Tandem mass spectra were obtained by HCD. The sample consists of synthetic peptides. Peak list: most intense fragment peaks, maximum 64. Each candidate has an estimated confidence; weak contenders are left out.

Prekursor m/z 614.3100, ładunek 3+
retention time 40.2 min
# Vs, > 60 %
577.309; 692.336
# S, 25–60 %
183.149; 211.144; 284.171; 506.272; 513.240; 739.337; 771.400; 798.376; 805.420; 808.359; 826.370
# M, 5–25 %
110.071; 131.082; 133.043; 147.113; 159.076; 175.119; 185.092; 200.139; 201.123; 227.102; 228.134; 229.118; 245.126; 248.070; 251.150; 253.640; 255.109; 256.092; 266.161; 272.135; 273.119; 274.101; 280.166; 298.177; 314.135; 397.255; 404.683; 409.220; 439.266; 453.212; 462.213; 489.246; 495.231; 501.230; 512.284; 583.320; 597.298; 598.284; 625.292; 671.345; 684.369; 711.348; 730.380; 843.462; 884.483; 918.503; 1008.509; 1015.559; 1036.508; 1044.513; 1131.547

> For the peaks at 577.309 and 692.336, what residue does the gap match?
Between the peaks lies a gap of 115.027, matching aspartate (D), for which the residue mass is 115.027.

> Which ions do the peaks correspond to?
175.119  y1+
183.149  internal PL-CO
185.092  internal SP
201.123  internal LD-CO
211.144  internal PL
227.102  internal PE
229.118  internal LD
245.126  y2-NH3+
253.640  y4++
255.109  b2-NH3+
272.135  b2+
280.166  internal SPL-H2O
298.177  internal SPL
314.135  internal SPE
404.683  b8-H2O++
409.220  y3+
453.212  b9-H2O++
462.213  b9++
489.246  y4-NH3+
495.231  b5-H2O+
506.272  y4+
513.240  b5+
577.309  y5+
692.336  y6+
739.337  b7+
798.376  a8+
805.420  y7+
808.359  b8-H2O+
826.370  b8+
918.503  y8+
1008.509  a10+
1015.559  y9+
1036.508  b10+

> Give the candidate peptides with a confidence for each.
DRPGSPESPLLDAPFSR - 99%